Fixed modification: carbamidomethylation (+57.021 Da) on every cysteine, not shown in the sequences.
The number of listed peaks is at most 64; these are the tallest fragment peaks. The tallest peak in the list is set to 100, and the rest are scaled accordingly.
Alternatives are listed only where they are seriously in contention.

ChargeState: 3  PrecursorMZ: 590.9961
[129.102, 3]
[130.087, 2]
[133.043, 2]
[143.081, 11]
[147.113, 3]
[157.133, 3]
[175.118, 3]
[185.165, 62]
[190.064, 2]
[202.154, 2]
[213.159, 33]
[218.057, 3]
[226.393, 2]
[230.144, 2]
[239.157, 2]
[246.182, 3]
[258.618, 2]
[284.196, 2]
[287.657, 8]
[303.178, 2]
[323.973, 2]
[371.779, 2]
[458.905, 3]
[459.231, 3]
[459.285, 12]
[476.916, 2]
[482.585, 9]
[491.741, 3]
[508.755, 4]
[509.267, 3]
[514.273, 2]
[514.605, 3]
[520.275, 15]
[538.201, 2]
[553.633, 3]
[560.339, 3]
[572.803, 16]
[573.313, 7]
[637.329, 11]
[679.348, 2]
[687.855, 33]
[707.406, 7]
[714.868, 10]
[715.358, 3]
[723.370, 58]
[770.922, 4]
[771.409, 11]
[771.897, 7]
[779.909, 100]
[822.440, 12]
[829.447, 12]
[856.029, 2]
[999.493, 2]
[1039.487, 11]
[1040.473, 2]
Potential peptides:
- LVLATEKLEAEDRQR (99%)
PTMs: none | Error: +1.6 ppm | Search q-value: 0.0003 | Source protein: Angiotensinogen (Agt, P01015) | Protein positions: 79-93 | Species: Rattus norvegicus
Assignments: y1 at 175.118; y2 at 303.178; y3 at 459.285; y3++ at 230.144; y4++ at 287.657; y8++ at 508.755; y9++ at 572.803; y10++ at 637.329; y11++ at 687.855; y12++ at 723.370; y12+++ at 482.585; y13++ at 779.909; y13+++ at 520.275; y14++ at 829.447; b2 at 213.159; y8-NH3 at 999.493; y11-NH3++ at 679.348; y12-NH3++ at 714.868; y13-H2O++ at 770.922; y13-NH3++ at 771.409; a2 at 185.165; int. VLA at 284.196
Looks chimeric with: AAGCDFTNVVK, charge 2, m/z 591.28; its peaks: b2 at 143.081; y1 at 147.113; y2 at 246.182; y5 at 560.339; y6 at 707.406; y7 at 822.440; y9 at 1039.487

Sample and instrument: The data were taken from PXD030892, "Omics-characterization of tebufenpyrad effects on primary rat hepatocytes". The biological material was derived from Rattus norvegicus. The study examines how the pesticide and mitochondrial complex I inhibitor tebufenpyrad affects liver cells using proteomics. Primary rat hepatocytes were exposed for 24 hours to tebufenpyrad or a DMSO solvent control in triplicate, and both cell lysates and culture media (secretome) were analysed. Conditions of this sample: treatment: vehicle (DMSO); dose: 0 µM (1% DMSO); time: 24 h. Proteins were proteolysed with trypsin. Instrument used: Q Exactive.